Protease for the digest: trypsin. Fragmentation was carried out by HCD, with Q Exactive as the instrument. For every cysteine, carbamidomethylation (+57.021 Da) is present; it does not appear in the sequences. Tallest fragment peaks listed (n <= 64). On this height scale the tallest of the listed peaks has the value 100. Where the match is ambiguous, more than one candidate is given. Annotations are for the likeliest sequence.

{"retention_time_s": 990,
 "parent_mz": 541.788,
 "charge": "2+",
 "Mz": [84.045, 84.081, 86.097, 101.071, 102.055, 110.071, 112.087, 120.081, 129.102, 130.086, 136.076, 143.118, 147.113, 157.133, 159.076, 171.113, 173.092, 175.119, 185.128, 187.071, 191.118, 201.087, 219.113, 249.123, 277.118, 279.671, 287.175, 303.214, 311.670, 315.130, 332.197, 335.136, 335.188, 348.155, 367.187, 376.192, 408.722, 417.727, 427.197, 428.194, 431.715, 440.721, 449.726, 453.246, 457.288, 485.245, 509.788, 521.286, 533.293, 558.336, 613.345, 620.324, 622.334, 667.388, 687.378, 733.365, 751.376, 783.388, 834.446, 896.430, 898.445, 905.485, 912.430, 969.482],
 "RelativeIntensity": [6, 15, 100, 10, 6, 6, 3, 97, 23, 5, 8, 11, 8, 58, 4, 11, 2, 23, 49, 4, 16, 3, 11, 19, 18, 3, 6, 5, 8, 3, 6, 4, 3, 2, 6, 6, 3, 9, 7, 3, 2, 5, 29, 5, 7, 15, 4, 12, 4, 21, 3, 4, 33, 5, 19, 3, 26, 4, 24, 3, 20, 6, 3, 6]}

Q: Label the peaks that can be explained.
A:
y1 175.119
y2 303.214
y4 521.286
y5 622.334
y5++ 311.670
y6 751.376
y6++ 376.192
y7 898.445
y7++ 449.726
y8 969.482
y8++ 485.245
b2 185.128
b3 332.197
y4-CH4SO 457.288
y5-CH4SO 558.336
y5-CH4SO++ 279.671
y6-CH4SO 687.378
y6-H2O 733.365
y6-H2O++ 367.187
y7-CH4SO 834.446
y7-CH4SO++ 417.727
y7-H2O++ 440.721
y8-CH4SO 905.485
y8-CH4SO++ 453.246
a2 157.133
prec-CH4SO++ 509.788
int(TA) 173.092
int(AF-CO) 191.118
int(AF) 219.113
int(FE-CO) 249.123
int(FE) 277.118
int(AFE) 348.155
Imm-E-H2O 84.045
Imm-K-NH3 84.081
Imm-L/I 86.097
Imm-E 102.055
Imm-R-NH3 112.087
Imm-F 120.081

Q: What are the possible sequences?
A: {"LAFETAM(ox)KR": "confident, 99%"}